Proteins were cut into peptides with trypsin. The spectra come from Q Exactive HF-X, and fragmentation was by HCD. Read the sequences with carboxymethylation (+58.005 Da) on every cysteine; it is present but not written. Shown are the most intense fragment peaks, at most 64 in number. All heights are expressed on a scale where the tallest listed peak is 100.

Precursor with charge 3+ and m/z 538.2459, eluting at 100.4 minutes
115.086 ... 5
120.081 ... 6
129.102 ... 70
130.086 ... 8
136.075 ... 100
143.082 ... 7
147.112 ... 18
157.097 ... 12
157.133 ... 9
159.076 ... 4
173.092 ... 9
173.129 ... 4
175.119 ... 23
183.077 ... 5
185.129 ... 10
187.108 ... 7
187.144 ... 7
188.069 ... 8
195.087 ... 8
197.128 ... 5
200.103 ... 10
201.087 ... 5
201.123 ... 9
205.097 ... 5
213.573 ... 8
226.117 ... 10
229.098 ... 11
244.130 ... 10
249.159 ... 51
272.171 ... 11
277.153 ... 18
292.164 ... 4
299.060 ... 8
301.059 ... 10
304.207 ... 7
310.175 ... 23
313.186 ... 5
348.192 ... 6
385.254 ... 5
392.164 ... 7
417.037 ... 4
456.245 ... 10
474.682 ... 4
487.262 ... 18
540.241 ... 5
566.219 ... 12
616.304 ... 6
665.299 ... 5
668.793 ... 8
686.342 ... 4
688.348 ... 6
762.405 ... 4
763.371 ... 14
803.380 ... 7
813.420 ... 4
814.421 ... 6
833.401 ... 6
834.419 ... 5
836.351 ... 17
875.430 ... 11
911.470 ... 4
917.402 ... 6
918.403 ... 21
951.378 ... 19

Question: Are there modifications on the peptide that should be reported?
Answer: No, none.

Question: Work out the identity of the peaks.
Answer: y1 +R (175.119), y4 +TCE (566.219), y5 +V (665.299), y7 +GN (836.351), y8 +D (951.378), y9++ +K (540.241), y12++ +AAD (668.793), b2 +YL (277.153), b3 +A (348.192), a2 (249.159), Imm-Y (136.075)

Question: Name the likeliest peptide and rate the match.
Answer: {"YLAADKDGNVTCER": "99%"}

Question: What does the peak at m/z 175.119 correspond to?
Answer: That peak, m/z 175.119, is y1: the last residue (R), charge 1+.

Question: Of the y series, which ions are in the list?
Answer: y1, y4, y5, y7, y8, y9 and y12.